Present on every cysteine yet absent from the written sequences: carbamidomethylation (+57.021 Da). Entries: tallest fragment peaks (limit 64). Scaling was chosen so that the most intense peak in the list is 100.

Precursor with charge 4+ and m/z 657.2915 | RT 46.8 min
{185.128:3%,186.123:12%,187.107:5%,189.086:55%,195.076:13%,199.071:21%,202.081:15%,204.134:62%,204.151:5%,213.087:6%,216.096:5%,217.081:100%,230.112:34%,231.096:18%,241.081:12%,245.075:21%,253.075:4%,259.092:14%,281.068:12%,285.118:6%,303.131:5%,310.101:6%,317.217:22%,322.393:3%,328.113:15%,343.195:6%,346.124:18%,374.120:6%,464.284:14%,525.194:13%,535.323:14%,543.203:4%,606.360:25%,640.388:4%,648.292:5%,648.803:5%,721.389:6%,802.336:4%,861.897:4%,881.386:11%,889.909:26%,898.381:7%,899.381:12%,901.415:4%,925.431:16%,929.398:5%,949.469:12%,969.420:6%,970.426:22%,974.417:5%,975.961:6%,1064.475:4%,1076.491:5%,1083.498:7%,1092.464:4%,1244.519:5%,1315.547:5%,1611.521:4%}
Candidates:
#1 TDEESNTAGEDRKEDNNDAAFIGK, 99%
PTMs: none; Chemical formula: C105H164N32O47; Precursor mass error: -2.2 ppm; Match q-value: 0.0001; Source protein: Exported protein IBIS1 (PBANKA_1365500, A0A509AT96); Protein positions: 122-145; Order not fixed by the main ion series: T1-D2, S5-N6, G9-D15, G23-K24
Annotation: 217.081 b2; 204.134 y2; 189.086 a2; 230.112 int(TAG); 889.909 y16^2+; 606.360 y6; 317.217 y3; 199.071 b2-H2O; 245.075 int(DE); 346.124 b3; 231.096 int(EE-CO); 925.431 y17^2+; 202.081 int(SN); 328.113 b3-H2O; 259.092 int(EE); 464.284 y4; 535.323 y5; 241.081 int(EE-H2O); 186.123 y2-H2O; 949.469 y9; 721.389 y7; 975.961 y18^2+; 285.118 int(SNT-H2O); 374.120 int(DEE); 187.107 y2-NH3; 216.096 int(NT); 303.131 int(SNT); 1076.491 y20^2+

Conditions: For digestion, trypsin was used. The data come from Q Exactive Plus.